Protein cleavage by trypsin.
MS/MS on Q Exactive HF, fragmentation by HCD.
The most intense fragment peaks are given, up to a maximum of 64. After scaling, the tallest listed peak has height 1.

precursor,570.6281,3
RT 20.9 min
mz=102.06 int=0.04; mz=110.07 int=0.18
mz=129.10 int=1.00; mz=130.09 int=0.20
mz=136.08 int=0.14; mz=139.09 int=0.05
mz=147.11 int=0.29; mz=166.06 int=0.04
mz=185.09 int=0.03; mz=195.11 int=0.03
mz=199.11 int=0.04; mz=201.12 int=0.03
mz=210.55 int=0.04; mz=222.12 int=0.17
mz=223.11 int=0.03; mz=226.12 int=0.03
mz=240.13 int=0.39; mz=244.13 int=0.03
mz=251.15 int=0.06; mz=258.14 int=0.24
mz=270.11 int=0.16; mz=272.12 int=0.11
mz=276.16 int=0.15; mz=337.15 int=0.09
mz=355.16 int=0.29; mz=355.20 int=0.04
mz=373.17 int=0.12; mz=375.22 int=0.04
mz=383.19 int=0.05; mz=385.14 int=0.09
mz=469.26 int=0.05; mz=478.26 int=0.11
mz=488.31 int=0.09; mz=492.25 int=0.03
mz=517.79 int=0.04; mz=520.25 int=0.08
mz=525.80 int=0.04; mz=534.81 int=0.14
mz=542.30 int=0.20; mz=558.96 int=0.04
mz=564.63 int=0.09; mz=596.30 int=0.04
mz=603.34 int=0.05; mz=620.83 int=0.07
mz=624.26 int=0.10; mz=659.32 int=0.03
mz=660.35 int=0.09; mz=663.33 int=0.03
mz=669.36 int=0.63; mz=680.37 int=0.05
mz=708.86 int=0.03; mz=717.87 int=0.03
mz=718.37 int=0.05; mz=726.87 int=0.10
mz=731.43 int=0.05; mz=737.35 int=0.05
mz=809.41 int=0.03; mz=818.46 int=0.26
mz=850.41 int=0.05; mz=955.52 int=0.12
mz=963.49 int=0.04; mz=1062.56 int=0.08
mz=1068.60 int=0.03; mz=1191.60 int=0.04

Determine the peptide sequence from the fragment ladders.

The precursor is at m/z 570.6281, its charge is 3+, and its neutral mass is 1708.862 Da.

We read the y series from the C-terminus, starting from water plus a proton (19.018):
y1 147.11: +128.09 = K
y2 276.16: +129.05 = E
y3 375.22: +99.06 = V
y4 488.31: +113.09 = L/I
y5 603.34: +115.03 = D
y6 731.43: +128.09 = K
y7 818.46: +87.03 = S
y8 955.52: +137.06 = H
y9 1068.60: +113.08 = L/I
Spacing between the final y ion and MH+: 641.27 = residues not identified by this step

b ions: N-terminus first, starting mass one proton (1.007):
b2 258.14: +257.13 = a gap (could be A + W, or E + K, or R + T, in either order)
b3 373.17: +115.03 = D

Across the two ladders, b 373.17 to the complement of y 1068.60: 269.11 = residues not identified by this step

Partial sequence: (257.13 Da)D(269.11 Da)LHSKDLVEK. Read L as L or I.

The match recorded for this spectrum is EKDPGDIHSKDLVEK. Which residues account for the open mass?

EK weighs 257.138, for the gap of 257.13.
PGD weighs 269.101, for the gap of 269.11.
The whole peptide comes to 1708.863 Da, against 1708.862 measured.

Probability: 99%
Assigned peaks: 102.06 a1, 110.07 imm H, 129.10 y1-18, 130.09 y1-17, 147.11 y1, 240.13 b2-18, 244.13 internal KD, 251.15 internal IH, 258.14 b2, 270.11 internal DPG, 276.16 y2, 355.16 b3-18, 373.17 b3, 375.22 y3, 383.19 internal PGDI, 385.14 internal DPGD, 469.26 y8-18^2+, 478.26 y8^2+, 488.31 y4, 520.25 internal PGDIH, 525.80 y9-18^2+, 534.81 y9^2+, 564.63 precursor-18^3+, 603.34 y5, 620.83 y11^2+, 624.26 b6-18, 659.32 b12-18^2+, 660.35 y12-18^2+, 669.36 y12^2+, 708.86 b13-18^2+, 717.87 b13^2+, 718.37 y13-17^2+, 726.87 y13^2+, 731.43 y6, 737.35 b7-18, 818.46 y7, 955.52 y8, 1068.60 y9